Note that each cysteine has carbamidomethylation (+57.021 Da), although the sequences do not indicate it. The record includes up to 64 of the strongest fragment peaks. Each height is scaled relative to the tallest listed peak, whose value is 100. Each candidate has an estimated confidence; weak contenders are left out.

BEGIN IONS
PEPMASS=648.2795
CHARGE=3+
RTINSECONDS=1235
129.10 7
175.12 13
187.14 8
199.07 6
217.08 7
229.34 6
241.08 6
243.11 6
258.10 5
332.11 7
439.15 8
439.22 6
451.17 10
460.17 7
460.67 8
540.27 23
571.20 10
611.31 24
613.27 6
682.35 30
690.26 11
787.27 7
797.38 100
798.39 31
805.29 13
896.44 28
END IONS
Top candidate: QESEDTDNQVDAATTYR
Reliability: confident
Share of listed intensity explained: 77%; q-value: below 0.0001; Protein's organism: Caenorhabditis elegans; Order taken from the database: Q1-E2, S3-T6, N8-Q9, T15-Y16
Peak labels: 175.12 y1, 439.22 y3, 540.27 y4, 611.31 y5, 682.35 y6, 797.38 y7, 896.44 y8, 258.10 b2, 690.26 b6, 805.29 b7, 241.08 b2-NH3, 571.20 b5-H2O, 787.27 b7-H2O, 199.07 internal ES-H2O, 217.08 internal ES, 243.11 internal NQ, 332.11 internal SED

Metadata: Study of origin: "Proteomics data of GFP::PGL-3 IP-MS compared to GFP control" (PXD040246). The sample comes from Caenorhabditis elegans. Sample details: material: embryos; treatment: heat stress (26 °C); extract: GFP-Trap immunoprecipitation. Protein cleavage by trypsin. Acquisition details: instrument Orbitrap Exploris 480, fragmentation HCD.